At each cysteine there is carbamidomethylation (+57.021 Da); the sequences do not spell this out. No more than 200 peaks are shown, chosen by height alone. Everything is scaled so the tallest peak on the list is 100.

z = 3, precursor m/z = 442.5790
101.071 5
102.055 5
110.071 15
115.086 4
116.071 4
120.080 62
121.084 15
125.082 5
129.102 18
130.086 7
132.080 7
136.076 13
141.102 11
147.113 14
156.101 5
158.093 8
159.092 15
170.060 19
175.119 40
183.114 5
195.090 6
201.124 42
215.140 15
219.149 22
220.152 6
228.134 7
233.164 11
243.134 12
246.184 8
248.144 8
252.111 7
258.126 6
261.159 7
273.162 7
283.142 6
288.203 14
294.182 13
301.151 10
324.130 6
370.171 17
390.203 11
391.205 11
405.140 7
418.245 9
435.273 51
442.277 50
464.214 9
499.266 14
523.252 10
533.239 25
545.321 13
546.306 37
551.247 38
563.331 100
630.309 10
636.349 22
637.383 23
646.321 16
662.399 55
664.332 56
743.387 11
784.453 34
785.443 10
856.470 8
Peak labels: y1 +R 175.119 | y2 +L 288.203 | y3 +F 435.273 | y4 +Q 563.331 | y5 +V 662.399 | b3 +KGD 301.151 | b4 +Y 464.214 | b5 +S 551.247 | b6 +I 664.332 | y1-17 158.093 | y3-17 418.245 | y4-18 545.321 | y4-17 546.306 | b3-18 283.142 | b5-18 533.239 | b6-18 646.321 | a5 523.252 | SI-18 internal 183.114 | SI internal 201.124 | VQ internal 228.134 | FL-28 internal 233.164 | FL internal 261.159 | imm(Q) 101.071 | imm(F) 120.080 | imm(Y) 136.076 | imm(F)+i 121.084
First choice: KGDYSIVQFLR (confidence 99%)
Modified residues: none | Elemental formula: C61H96N16O17 | Calculated mass: 1324.7139 Da | Intensity explained: 58% | Backbone bonds with an ion: 8 of 10 | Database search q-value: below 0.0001 | Protein match: Oxysterol-binding protein (TGME49_264760, S8G7S8) | Location: 1070-1080 | Organism: Toxoplasma gondii | Order not shown by the fragments: K1-D3

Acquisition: The material is from Toxoplasma gondii ME49. Protease for the digest: trypsin. Source instrument: Orbitrap Eclipse.